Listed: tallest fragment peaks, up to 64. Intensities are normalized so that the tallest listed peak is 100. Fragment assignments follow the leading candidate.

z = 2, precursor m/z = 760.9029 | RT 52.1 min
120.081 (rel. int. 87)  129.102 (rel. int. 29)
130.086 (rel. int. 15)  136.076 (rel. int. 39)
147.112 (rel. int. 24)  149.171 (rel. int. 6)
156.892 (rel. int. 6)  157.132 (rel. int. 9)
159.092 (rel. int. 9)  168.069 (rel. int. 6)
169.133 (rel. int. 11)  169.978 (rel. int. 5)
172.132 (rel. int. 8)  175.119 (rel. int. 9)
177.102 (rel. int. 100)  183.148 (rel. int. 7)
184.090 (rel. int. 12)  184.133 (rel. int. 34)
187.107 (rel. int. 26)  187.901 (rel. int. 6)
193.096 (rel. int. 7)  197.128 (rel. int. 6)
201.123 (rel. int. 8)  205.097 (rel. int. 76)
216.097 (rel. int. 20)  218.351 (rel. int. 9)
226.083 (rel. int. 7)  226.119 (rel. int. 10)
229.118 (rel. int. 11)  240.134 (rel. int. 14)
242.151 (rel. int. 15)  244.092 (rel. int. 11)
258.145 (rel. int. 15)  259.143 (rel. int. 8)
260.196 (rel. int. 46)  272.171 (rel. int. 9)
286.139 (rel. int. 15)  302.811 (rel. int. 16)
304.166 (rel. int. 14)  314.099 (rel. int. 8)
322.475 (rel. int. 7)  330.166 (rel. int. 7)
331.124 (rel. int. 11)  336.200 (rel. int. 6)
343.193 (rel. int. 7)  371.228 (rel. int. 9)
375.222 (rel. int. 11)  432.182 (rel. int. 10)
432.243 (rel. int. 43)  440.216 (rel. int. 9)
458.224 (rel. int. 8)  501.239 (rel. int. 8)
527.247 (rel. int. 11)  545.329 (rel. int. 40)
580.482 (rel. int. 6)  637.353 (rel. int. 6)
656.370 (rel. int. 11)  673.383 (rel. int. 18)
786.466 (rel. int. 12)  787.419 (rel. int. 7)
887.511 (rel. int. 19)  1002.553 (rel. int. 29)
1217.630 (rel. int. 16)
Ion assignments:
| m/z | ion |
|---|---|
| 120.081 | immonium F |
| 129.102 | y1-H2O |
| 130.086 | y1-NH3 |
| 147.112 | y1 |
| 177.102 | a2 |
| 187.107 | int(VS) |
| 201.123 | int(DL-CO) |
| 205.097 | b2 |
| 216.097 | int(SQ) |
| 229.118 | int(DL) |
| 242.151 | int(LQ) |
| 244.092 | int(QD) |
| 260.196 | y2 |
| 286.139 | int(IGD) |
| 304.166 | b3 |
| 330.166 | int(DTL) |
| 331.124 | int(SQD) |
| 343.193 | int(TLQ) |
| 375.222 | y3 |
| 432.243 | y4 |
| 458.224 | int(QDTL) |
| 501.239 | b5-H2O |
| 545.329 | y5 |
| 656.370 | y6-NH3 |
| 673.383 | y6 |
| 786.466 | y7 |
| 887.511 | y8 |
| 1002.553 | y9 |
| 1217.630 | y11 |
Candidate sequences: {"GFVSQDTLQIGDLK": "secure"}
PTMs: none | Mass error: +2.0 ppm | Explained intensity: 68% | Backbone bonds with an ion: 11 of 13 | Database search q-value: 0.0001 | Order not fixed by the main ion series: G1-F2, S4-Q5

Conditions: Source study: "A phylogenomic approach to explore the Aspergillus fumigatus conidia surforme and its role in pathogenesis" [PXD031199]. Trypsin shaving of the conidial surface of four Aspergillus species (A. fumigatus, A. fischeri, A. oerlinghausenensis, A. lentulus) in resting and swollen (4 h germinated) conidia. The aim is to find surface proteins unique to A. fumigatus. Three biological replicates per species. Sample details: material: conidial surface peptides (trypsin shaving); medium: potato dextrose agar. Proteins were cut into peptides with trypsin. Instrument for these spectra: Q Exactive HF.